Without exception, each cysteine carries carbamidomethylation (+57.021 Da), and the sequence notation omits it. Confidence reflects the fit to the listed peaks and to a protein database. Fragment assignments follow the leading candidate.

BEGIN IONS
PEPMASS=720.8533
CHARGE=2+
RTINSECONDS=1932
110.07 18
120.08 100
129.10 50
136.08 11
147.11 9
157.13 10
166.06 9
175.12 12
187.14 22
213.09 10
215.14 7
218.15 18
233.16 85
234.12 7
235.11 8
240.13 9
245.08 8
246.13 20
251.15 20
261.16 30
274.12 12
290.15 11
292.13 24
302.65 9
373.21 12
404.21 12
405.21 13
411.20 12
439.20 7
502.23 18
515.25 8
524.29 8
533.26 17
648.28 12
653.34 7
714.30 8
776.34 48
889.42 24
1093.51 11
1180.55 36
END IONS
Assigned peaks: 120.08 immonium F, 218.15 y2, 233.16 a2, 235.11 FS internal, 245.08 DE internal, 261.16 b2, 274.12 FSG-H2O internal, 292.13 FSG internal, 404.21 y4, 405.21 b4, 439.20 FSGF internal, 515.25 y5-H2O, 533.26 y5, 648.28 y6, 776.34 y8, 889.42 y9, 1093.51 y11, 1180.55 y12
Possible peptides:
1. IFSGFIGADEGEKA - very high, 99%
Molecular formula: C65H97N15O22; Calculated mass: 1439.6933 Da; Mass error: -0.8 ppm

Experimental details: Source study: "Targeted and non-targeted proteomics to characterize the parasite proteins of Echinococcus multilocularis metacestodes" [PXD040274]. Material from Echinococcus multilocularis was analysed. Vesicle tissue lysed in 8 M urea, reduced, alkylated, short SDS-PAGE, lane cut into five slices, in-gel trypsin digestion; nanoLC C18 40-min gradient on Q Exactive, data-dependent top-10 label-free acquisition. Sample conditions: material: metacestode vesicle tissue; method: nanoLC C18, Q Exactive, data-dependent label-free. Digest: trypsin. Acquired with HCD fragmentation.